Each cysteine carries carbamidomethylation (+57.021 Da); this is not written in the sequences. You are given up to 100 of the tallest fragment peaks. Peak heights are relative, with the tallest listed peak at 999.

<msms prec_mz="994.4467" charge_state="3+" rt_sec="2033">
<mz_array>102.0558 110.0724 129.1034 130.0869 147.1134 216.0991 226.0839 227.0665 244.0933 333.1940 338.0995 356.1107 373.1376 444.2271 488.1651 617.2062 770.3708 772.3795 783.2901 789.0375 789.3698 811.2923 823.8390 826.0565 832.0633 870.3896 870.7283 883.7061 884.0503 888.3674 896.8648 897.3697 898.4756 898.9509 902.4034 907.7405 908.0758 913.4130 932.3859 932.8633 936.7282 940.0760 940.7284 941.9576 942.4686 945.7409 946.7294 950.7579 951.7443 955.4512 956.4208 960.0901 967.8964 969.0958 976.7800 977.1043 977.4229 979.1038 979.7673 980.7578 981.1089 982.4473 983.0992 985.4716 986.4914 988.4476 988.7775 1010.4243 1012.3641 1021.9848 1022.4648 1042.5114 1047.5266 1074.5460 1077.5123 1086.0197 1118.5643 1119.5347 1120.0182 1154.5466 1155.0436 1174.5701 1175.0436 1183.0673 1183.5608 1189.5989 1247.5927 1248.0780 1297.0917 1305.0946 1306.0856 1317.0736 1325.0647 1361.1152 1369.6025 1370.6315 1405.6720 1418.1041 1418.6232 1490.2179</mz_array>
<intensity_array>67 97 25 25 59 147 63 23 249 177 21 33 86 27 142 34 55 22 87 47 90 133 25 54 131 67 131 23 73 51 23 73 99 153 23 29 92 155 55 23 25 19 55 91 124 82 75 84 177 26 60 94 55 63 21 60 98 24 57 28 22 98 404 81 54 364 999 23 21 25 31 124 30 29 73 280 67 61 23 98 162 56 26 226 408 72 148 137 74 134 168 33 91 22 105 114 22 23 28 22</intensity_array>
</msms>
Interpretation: NEEDEGHSNSSPRHSEAATAQREEWK - 99%
Mods: none; Precursor error: +8.4 ppm; Backbone bonds with an ion: 15 of 25; Source protein: Heterogeneous nuclear ribonucleoprotein D0 (HNRNPD, Q14103); Species: Homo sapiens; Measured neutral mass: 2980.318 Da; Residues the ladder does not order: N1-E2, S11-H14, S15-E16, T19-E24
Annotated peaks: imm. E (102.0558); imm. H (110.0724); y1-H2O (129.1034); y1-NH3 (130.0869); y1 (147.1134); a2 (216.0991); b2-H2O (226.0839); b2-NH3 (227.0665); b2 (244.0933); y2 (333.1940); b3-NH3 (356.1107); b3 (373.1376); y3-H2O (444.2271); b4 (488.1651); b5 (617.2062); a7 (783.2901); b7 (811.2923); b15-NH3^2+ (823.8390); b16^2+ (896.8648); y24^3+ (913.4130); b17^2+ (932.3859); y16^2+ (941.9576); b18^2+ (967.8964); y17^2+ (985.4716); precursor-H2O^3+ (988.4476); precursor-NH3^3+ (988.7775); b9 (1012.3641); y18^2+ (1042.5114); y8 (1047.5266); y19-NH3^2+ (1077.5123); y19^2+ (1086.0197); y9 (1118.5643); y20^2+ (1154.5466); y20^2+ isotope (1155.0436); y21^2+ (1183.0673); y21^2+ isotope (1183.5608); y10 (1189.5989); y22^2+ (1247.5927); y23^2+ (1305.0946); b24^2+ (1325.0647); y24-NH3^2+ (1361.1152); y24^2+ (1369.6025); y12 (1405.6720); b25^2+ (1418.1041)

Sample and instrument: This one is from Homo sapiens. Conditions of this sample: method: Q Exactive, LC-MS/MS. Proteins were cut into peptides with trypsin. The experiment used HCD for fragmentation.